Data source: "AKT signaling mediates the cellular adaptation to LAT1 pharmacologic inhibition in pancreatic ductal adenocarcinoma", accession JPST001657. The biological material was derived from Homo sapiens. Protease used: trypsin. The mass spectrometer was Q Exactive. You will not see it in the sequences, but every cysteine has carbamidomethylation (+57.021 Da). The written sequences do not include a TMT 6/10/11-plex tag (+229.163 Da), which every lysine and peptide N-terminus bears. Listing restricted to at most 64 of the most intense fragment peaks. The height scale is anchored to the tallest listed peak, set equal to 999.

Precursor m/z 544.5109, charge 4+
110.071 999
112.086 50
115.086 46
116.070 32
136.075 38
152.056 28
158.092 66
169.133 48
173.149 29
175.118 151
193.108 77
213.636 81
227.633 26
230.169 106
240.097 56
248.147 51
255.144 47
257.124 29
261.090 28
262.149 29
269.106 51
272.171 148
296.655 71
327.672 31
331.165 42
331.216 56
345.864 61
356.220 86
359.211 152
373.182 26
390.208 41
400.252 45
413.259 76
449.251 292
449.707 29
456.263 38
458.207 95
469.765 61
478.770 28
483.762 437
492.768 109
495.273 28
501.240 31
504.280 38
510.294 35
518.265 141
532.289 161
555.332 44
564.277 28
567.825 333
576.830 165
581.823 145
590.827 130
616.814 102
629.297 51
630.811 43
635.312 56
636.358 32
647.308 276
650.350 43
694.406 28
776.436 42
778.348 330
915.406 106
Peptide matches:
* EPVRADS(ph)PVHMEQQSR [0.99]
Elemental formula: C84[13C]4H145N27[15N]O32PS | Mass error: +0.1 ppm | Intensity explained: 65% | Bond coverage: 12 of 15 | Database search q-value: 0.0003 | Protein's organism: Homo sapiens | Precursor neutral mass: 2174.014 Da
Fragment assignments:
110.071 999 Imm-H
112.086 50 Imm-R-NH3
115.086 46 unknown
116.070 32 unknown
136.075 38 unknown
152.056 28 unknown
158.092 66 y1-NH3
169.133 48 unknown
173.149 29 unknown
175.118 151 y1
193.108 77 unknown
213.636 81 unknown
227.633 26 unknown
230.169 106 tag ion
240.097 56 unknown
248.147 51 unknown
255.144 47 unknown
257.124 29 internal QQ
261.090 28 internal ME
262.149 29 y2
269.106 51 internal HM
272.171 148 unknown
296.655 71 unknown
327.672 31 unknown
331.165 42 unknown
331.216 56 a1
345.864 61 unknown
356.220 86 b4++
359.211 152 b1
373.182 26 y3-NH3
390.208 41 y3
400.252 45 unknown
413.259 76 unknown
449.251 292 b6++
449.707 29 unknown
456.263 38 b2
458.207 95 y7++
469.765 61 unknown
478.770 28 unknown
483.762 437 b7-H3PO4++
492.768 109 unknown
495.273 28 unknown
501.240 31 y4-NH3
504.280 38 unknown
510.294 35 unknown
518.265 141 y4
532.289 161 b8-H3PO4++
555.332 44 b3
564.277 28 unknown
567.825 333 unknown
576.830 165 unknown
581.823 145 b9-H3PO4++
590.827 130 unknown
616.814 102 unknown
629.297 51 y5-H2O
630.811 43 b9++
635.312 56 unknown
636.358 32 unknown
647.308 276 y5
650.350 43 b10-H3PO4++
694.406 28 b4-NH3
776.436 42 unknown
778.348 330 y6
915.406 106 y7